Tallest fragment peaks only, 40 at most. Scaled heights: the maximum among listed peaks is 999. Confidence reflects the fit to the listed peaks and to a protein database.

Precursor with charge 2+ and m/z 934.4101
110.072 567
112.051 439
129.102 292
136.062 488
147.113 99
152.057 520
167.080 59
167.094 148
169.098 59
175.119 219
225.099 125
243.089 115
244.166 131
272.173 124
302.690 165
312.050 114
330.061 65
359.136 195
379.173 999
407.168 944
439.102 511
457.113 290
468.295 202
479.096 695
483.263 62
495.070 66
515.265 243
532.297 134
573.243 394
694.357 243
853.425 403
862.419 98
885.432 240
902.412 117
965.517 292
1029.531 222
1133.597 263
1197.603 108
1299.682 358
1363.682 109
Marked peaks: 175.12 is y1 +R, 532.30 is y4 +PM(ox)I, 1029.53 is y9, 515.27 is y9++, 1197.60 is y11 +PA, 407.17 is b4, 468.30 is y4-CH4SO, 965.52 is y9-CH4SO, 483.26 is y9-CH4SO++, 1363.68 is y13-H3PO4, 573.24 is b6-H3PO4, 379.17 is a4, 885.43 is parent-H3PO4++, 902.41 is parent-CH4SO++, 110.07 is H immonium
Rank 1: (pyro)-QTGHPS(ph)PAPSNAQPM(ox)IR - probable
Mods: cyclisation to pyroglutamate on the N-terminus, phosphorylation on S6 and oxidation on M15 | Calculated mass: 1866.8084 Da | Precursor error: -1.5 ppm | Explained intensity: 44% | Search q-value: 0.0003 | Source protein: General negative regulator of transcription subunit 4 (NCU04073, Q7RZE6) | Protein's organism: Neurospora crassa | Observed mass: 1866.806 Da | Residues whose order the peaks leave open: Q1-H4, P5-S6, P7-A8, P9-Q13, P14-I16

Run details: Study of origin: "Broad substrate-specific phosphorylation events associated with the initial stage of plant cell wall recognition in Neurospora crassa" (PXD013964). The sample analysed here came from Neurospora crassa. Sample details: strain: FGSC 2489; genotype: wild type; medium: Vogel's salts, pre-grown on 2% sucrose; treatment: D-glucose; dose: 2 mM; time: 2 minute; extract: IMAC phosphopeptide enrichment. Digested with trypsin. The spectra were recorded on Q Exactive.